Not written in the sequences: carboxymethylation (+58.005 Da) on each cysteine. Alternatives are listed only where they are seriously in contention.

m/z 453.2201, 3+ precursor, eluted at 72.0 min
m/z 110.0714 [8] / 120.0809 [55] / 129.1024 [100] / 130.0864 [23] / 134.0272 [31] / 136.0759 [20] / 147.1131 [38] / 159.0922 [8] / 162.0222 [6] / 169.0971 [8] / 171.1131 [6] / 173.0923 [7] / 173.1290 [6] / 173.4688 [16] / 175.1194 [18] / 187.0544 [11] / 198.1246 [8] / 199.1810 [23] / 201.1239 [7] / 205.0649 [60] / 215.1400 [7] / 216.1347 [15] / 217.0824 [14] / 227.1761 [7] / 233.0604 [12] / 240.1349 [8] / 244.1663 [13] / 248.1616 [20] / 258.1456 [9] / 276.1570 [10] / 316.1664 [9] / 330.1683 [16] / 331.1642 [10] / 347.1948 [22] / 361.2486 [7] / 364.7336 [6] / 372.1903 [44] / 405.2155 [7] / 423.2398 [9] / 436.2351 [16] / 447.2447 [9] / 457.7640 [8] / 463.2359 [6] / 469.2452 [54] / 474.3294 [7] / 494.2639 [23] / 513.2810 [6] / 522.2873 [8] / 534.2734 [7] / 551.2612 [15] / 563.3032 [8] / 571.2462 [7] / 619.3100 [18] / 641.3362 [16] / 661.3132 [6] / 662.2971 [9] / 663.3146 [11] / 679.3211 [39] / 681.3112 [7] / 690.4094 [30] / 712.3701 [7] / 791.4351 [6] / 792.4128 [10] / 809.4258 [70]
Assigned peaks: 147.1131 [y_1], 276.1570 [y_2], 347.1948 [y_3], 494.2639 [y_4], 641.3362 [y_5], 712.3701 [y_6], 809.4258 [y_7], 405.2155 [y_7++], 563.3032 [y_10++], 233.0604 [b_2], 129.1024 [y_1-H2O], 130.0864 [y_1-NH3], 258.1456 [y_2-H2O], 330.1683 [y_3-NH3], 134.0272 [a_1], 205.0649 [a_2], 316.1664 [int PAF], 463.2359 [int PAFF], 534.2734 [int PAFFA], 663.3146 [int PAFFAE], 120.0809 [imm. F]
First choice: CATSKPAFFAEK (confident)
Mods: only the fixed ones | Mass error: +0.1 ppm | Intensity explained: 49% | Backbone bonds with an ion: 8 of 11 | Species: Homo sapiens | Stretches of unproven order: C1-A2, T3-K5

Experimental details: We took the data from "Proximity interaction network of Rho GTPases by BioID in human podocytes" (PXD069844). Taxon: Homo sapiens. Proteolysis was carried out with trypsin. Instrument used: Orbitrap Fusion.